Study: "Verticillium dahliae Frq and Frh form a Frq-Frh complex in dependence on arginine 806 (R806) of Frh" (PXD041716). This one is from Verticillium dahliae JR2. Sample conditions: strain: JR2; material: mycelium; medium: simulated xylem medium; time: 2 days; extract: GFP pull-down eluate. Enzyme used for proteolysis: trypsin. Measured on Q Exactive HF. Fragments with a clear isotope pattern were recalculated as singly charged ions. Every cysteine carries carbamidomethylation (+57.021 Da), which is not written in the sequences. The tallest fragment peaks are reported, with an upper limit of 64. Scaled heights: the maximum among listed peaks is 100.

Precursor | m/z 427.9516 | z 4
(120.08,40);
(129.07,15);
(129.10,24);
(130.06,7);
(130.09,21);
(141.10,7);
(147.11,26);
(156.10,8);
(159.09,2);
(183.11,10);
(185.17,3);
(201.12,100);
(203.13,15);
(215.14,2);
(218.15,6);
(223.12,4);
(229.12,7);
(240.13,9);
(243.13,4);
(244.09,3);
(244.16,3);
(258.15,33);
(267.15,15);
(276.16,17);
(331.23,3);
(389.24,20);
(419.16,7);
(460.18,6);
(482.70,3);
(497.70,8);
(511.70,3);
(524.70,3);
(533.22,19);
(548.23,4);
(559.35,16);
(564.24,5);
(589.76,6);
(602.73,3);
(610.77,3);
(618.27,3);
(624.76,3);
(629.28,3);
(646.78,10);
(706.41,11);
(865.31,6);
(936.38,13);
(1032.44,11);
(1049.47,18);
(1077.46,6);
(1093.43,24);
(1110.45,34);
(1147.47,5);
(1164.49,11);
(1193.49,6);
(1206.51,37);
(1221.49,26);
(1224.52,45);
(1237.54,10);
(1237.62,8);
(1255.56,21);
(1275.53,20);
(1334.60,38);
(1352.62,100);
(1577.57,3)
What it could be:
1) GADIPSEQWAQVIEK + a calcium ion in place of two protons (+37.947 Da) (site open) (90%)
Protein's organism: Verticillium dahliae; Measured neutral mass: 1707.777 Da
Matched peaks:
y1: 147.11
y2: 276.16
y3: 389.24
y10: 1255.56
y11: 1352.62
b2: 129.07
b3: 244.09
b10: 1093.43
b11: 1221.49
y1-H2O: 129.10
y1-NH3: 130.09
y2-H2O: 258.15
y10-H2O: 1237.54
y11-H2O: 1334.60
a11: 1193.49
imm. W: 159.09